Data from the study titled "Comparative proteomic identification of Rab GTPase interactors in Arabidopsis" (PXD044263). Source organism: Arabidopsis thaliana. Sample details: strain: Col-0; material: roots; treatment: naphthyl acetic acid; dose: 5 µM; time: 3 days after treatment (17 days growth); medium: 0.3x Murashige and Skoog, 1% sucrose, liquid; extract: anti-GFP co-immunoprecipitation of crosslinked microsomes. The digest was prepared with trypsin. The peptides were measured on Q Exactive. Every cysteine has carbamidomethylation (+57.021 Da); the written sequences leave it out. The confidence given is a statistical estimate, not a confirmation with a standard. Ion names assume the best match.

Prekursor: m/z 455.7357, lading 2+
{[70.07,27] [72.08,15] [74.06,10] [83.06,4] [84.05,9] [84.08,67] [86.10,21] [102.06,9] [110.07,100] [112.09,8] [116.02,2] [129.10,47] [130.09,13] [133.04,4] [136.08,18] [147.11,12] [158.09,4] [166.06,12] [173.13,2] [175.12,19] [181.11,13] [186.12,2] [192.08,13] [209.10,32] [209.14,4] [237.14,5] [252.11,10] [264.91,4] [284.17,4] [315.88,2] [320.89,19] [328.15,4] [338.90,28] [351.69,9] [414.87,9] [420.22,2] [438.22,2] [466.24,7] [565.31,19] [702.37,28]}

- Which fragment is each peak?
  {"V immonium": 72.08, "Q-NH3 immonium": 84.05, "H immonium": 110.07, "R-NH3 immonium": 112.09, "y1-NH3": 158.09, "y1": 175.12, "a2": 181.11, "b2": 209.10, "internal HV-CO": 209.14, "internal HV": 237.14, "b3-H2O": 328.15, "y5^2": 351.69, "y6^2": 420.22, "y3": 466.24, "y4": 565.31, "y5": 702.37}

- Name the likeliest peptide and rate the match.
  AHHVQYR - 99%

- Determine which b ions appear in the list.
  b2.

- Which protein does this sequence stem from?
  Arabinogalactan O-methyltransferase 2 (AGM2, Q9FYG0), residues 146 to 152 (not unique: other genes encoding it, 3).